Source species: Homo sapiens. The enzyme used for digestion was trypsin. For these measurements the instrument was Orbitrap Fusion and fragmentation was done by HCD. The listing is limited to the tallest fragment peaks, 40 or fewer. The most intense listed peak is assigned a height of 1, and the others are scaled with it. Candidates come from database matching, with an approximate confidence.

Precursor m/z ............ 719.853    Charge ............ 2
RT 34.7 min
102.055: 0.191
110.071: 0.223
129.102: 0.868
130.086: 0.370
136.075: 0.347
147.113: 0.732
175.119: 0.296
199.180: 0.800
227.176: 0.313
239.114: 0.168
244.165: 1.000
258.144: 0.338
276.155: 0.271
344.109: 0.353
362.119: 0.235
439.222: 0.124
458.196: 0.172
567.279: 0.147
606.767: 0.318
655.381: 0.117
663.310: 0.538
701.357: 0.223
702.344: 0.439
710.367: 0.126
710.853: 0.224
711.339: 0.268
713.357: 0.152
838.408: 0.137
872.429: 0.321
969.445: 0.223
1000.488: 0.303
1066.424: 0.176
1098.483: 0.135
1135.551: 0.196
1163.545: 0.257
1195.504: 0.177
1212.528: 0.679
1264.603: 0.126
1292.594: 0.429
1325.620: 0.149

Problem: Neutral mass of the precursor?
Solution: From (m/z − 1.00728) × 2 we get 1437.691 Da.

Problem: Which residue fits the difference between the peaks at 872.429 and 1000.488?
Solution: Here the gap is 128.059, a match for glutamine (Q) with its residue mass of 128.059.

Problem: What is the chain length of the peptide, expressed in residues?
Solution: It has 11 residues.

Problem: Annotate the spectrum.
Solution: 129.10 is y1-H2O, 199.18 is a2, 147.11 is y1, 1212.53 is y9, 663.31 is y10++, 1292.59 is b10, 130.09 is y1-NH3, 136.08 is Y immonium, 258.14 is y2-H2O, 872.43 is b7, 606.77 is y9++, 227.18 is b2, 1000.49 is b8, 276.16 is y2, 711.34 is p-NH3++, 1163.55 is b9, 710.85 is p-H2O++, 969.45 is y7, 1135.55 is a9, 102.06 is E immonium, 1195.50 is y9-NH3, 1325.62 is y10, 567.28 is y4, 838.41 is y6, 1098.48 is y8, 1264.60 is a10, 439.22 is y3

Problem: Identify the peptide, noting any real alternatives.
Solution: ILNEMRDQYEK
Estimated probability: 0.99

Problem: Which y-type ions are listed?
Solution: y1, y2, y3, y4, y6, y7, y8, y9 and y10.

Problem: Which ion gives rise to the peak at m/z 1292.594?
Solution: m/z 1292.594 is assigned as b10, that is, the first 10 residues (ILNEMRDQYE), charge 1+.

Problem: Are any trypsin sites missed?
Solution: missed=1; after R6.

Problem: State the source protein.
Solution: Keratin, type I cytoskeletal 14 (KRT14, P02533), residues 283 to 293 (other genes whose proteins hold it: 1).